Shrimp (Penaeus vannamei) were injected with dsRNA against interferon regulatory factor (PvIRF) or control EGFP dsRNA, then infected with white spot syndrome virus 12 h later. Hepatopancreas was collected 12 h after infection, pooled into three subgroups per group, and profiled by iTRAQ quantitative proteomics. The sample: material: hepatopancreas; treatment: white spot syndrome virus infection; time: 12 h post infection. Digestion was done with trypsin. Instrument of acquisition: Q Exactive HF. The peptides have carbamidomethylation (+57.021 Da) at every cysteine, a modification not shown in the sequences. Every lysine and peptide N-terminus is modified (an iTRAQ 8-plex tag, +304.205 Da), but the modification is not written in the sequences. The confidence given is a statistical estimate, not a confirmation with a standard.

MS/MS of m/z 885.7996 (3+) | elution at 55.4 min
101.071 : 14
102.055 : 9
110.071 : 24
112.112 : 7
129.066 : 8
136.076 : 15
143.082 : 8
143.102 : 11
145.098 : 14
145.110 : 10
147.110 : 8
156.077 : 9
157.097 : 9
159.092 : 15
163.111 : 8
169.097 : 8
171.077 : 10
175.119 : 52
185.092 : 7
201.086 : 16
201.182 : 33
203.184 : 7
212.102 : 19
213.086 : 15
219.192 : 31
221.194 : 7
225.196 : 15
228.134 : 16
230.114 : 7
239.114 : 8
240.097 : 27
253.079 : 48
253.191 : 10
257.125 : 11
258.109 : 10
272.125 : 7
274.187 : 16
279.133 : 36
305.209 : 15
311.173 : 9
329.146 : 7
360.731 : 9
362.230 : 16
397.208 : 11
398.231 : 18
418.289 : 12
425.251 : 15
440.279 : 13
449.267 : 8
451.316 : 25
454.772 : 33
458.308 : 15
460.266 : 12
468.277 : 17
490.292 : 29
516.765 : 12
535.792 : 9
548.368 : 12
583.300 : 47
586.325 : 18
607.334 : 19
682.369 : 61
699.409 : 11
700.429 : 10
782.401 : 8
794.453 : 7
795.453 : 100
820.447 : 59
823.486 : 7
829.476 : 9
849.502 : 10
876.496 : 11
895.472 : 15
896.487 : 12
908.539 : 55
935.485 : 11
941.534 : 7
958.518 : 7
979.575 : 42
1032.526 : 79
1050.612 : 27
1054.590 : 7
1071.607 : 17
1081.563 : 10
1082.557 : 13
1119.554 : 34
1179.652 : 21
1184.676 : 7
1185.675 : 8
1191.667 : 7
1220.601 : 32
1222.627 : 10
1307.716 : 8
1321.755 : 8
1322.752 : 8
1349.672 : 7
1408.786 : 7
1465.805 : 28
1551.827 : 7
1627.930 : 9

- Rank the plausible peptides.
  YDVLIAAEQQTSPDGGVFWVR
How sure: 99%
Also possible: none close

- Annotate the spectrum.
  y1 = 175.119; y2 = 274.187; y3 = 460.266; y4 = 607.334; y7 = 820.447; y9 = 1032.526; y9++ = 516.765; y10 = 1119.554; y11 = 1220.601; b1 = 468.277; b2 = 583.300; b3 = 682.369; b4 = 795.453; b5 = 908.539; b6 = 979.575; b7 = 1050.612; b8 = 1179.652; b9 = 1307.716; a1 = 440.279; int AA = 143.082; int GV = 157.097; int SP = 185.092; int AE = 201.086; int QT-H2O = 212.102; int PD = 213.086; int QT = 230.114; int EQ-H2O = 240.097; int QQ = 257.125; int EQ = 258.109; int AAE = 272.125; int AEQ = 329.146; imm(Q) = 101.071; imm(E) = 102.055; imm(Y) = 136.076; imm(W) = 159.092

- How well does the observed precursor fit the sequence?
  Against the calculated m/z of 885.7955, the error is +4.6 ppm.